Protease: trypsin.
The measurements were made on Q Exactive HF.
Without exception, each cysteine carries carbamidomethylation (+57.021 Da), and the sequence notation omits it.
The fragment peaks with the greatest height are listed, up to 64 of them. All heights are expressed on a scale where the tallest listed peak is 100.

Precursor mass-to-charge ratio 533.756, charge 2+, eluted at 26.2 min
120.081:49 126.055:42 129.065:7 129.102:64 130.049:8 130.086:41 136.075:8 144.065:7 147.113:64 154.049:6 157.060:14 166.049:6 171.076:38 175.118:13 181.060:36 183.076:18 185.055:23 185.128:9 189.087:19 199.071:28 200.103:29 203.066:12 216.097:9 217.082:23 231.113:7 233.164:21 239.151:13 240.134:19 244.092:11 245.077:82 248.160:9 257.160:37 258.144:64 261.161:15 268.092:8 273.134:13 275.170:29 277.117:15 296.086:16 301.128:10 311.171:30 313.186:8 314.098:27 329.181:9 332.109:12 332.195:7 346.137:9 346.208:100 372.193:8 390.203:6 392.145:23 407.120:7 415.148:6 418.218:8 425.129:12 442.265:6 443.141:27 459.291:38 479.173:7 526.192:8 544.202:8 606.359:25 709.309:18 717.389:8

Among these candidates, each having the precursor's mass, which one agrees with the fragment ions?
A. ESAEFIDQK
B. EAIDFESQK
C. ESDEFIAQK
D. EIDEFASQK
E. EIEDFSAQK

C, sequence ESDEFIAQK. Series b and y, matched ions: 4 for A, 2 for B, 7 for C, 2 for D and 3 for E.

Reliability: 0.99
Annotated peaks:
- y3, 346.208
- internal DE, 245.077
- y1-18, 129.102
- y1, 147.113
- y2-17, 258.144
- imm F, 120.081
- y1-17, 130.086
- y4, 459.291
- y2-18, 257.160
- y2, 275.170
- internal AQ, 200.103
- b2-18, 199.071
- b3-18, 314.098
- b4-18, 443.141
- y5, 606.359
- internal DEF, 392.145
- b2, 217.082
- internal SD-18, 185.055
- internal FI-28, 233.164
- a2, 189.087
- internal FI, 261.161
- internal EF, 277.117
- internal SD, 203.066
- b3, 332.109
- y3-17, 329.181
- internal IA, 185.128
- y6-18, 717.389
- internal IAQ, 313.186
- internal EFI-18, 372.193
- internal SDEF, 479.173
- internal FIA, 332.195
- y4-17, 442.265
- internal EFI, 390.203